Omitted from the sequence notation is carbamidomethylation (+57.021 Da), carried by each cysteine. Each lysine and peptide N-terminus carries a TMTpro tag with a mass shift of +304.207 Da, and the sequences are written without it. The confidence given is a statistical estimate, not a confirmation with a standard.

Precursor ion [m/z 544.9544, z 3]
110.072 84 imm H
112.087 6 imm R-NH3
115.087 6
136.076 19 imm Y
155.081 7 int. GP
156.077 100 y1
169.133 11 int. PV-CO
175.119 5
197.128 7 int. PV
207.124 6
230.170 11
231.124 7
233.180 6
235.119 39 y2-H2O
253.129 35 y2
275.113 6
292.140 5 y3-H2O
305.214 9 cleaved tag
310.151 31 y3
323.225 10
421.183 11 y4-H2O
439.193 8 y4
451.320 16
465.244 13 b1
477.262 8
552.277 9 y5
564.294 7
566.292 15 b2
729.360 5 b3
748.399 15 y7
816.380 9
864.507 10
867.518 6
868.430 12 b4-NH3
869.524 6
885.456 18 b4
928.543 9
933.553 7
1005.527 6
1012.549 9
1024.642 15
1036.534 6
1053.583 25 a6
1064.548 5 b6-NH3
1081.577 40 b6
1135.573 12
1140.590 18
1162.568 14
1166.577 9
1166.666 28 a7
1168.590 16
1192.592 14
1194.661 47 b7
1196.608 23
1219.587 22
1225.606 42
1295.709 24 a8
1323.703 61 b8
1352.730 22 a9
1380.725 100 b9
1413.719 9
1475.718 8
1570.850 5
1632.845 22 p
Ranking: {"CTYRPVLEGPH": "99%"}
Modified residues: only the fixed ones | Chemical formula: C66[13C]7H114N18[15N]2O20S | Monoisotopic mass: 1631.8415 Da | Mass error: -0.0 ppm | Backbone bonds with an ion: 9 of 10 | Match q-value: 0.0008 | Organism: Python bivittatus | Observed mass: 1631.841 Da | Termini: one end was not made by the enzyme

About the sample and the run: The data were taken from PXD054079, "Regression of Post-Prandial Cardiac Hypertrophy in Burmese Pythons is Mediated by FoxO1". The analysed material came from Python bivittatus. Sample conditions: material: heart ventricle tissue; mixed: pooled feeding timepoints (TMT multiplex). Protease for the digest: trypsin. The experiment used Q Exactive HF-X as its mass spectrometer. Fragment peaks have been charge-reduced to 1+ wherever their charge could be determined.